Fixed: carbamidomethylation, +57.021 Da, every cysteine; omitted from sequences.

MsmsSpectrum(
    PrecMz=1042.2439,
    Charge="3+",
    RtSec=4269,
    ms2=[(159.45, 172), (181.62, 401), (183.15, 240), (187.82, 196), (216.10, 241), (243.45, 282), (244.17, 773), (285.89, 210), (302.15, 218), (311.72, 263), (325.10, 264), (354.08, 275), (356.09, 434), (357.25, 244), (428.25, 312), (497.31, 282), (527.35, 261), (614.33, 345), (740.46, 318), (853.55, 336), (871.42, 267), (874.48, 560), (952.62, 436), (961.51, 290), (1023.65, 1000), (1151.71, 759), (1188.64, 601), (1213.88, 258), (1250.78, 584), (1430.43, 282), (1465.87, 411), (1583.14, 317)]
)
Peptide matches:
- KEAVWFLSNITAGNQSQVQAVINVGLLPK	very high, 99%
Modifications: none
Molecular formula: C142H230N38O41
Calculated mass: 3123.7081 Da
Precursor error: +0.6 ppm
Explained intensity: 63%
Bond coverage: 15 of 28
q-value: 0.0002
From protein: Karyopherin alpha 3 (Kap-alpha3, O76522)
Location: 339-367
Identified fragments: {"216.10": "internal QS", "244.17": "y(2)", "357.25": "y(3)", "428.25": "b(4)", "527.35": "y(5)", "614.33": "b(5)", "740.46": "y(7)", "853.55": "y(8)", "874.48": "b(7)", "952.62": "y(9)", "961.51": "b(8)", "1023.65": "y(10)", "1151.71": "y(11)", "1188.64": "b(10)", "1250.78": "y(12)", "1465.87": "y(14)"}

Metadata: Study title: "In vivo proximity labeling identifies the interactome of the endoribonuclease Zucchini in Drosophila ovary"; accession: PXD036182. The sample was obtained from Drosophila melanogaster. Recorded for this sample: material: ovary; extract: streptavidin-enriched biotinylated peptides. Proteins were digested with trypsin. Measured on Orbitrap Eclipse (HCD).